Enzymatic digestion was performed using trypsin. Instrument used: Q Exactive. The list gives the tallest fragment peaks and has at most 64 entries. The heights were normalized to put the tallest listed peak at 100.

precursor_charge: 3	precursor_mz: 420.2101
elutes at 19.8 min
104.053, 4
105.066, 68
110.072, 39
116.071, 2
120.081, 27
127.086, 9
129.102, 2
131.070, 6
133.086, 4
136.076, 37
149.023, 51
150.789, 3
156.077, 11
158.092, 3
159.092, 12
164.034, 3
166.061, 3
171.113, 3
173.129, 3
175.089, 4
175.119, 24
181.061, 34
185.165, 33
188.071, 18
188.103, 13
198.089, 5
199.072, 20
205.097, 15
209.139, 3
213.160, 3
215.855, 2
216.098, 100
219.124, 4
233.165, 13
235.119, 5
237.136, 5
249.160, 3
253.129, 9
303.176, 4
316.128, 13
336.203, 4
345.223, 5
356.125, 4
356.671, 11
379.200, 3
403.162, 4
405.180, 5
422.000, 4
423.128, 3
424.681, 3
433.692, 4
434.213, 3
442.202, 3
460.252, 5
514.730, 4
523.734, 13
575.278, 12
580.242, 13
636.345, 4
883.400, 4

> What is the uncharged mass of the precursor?
It is 1257.608 Da, since (m/z − 1.00728) × 3 gives that value.

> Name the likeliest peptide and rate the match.
VLYGNHDDAVR
Confidence: high
Competing matches: none

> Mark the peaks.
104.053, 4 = none
105.066, 68 = none
110.072, 39 = immonium H
116.071, 2 = none
120.081, 27 = none
127.086, 9 = none
129.102, 2 = none
131.070, 6 = none
133.086, 4 = none
136.076, 37 = immonium Y
149.023, 51 = none
150.789, 3 = none
156.077, 11 = none
158.092, 3 = y1-17
159.092, 12 = none
164.034, 3 = none
166.061, 3 = none
171.113, 3 = none
173.129, 3 = none
175.089, 4 = none
175.119, 24 = y1
181.061, 34 = none
185.165, 33 = a2
188.071, 18 = none
188.103, 13 = none
198.089, 5 = none
199.072, 20 = none
205.097, 15 = none
209.139, 3 = none
213.160, 3 = b2
215.855, 2 = none
216.098, 100 = none
219.124, 4 = none
233.165, 13 = none
235.119, 5 = none
237.136, 5 = none
249.160, 3 = none
253.129, 9 = none
303.176, 4 = none
316.128, 13 = none
336.203, 4 = none
345.223, 5 = y3
356.125, 4 = none
356.671, 11 = y6^2
379.200, 3 = none
403.162, 4 = none
405.180, 5 = y7-17^2
422.000, 4 = none
423.128, 3 = none
424.681, 3 = none
433.692, 4 = y8-17^2
434.213, 3 = none
442.202, 3 = y8^2
460.252, 5 = y4
514.730, 4 = y9-18^2
523.734, 13 = y9^2
575.278, 12 = y5
580.242, 13 = none
636.345, 4 = none
883.400, 4 = y8

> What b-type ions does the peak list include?
b2.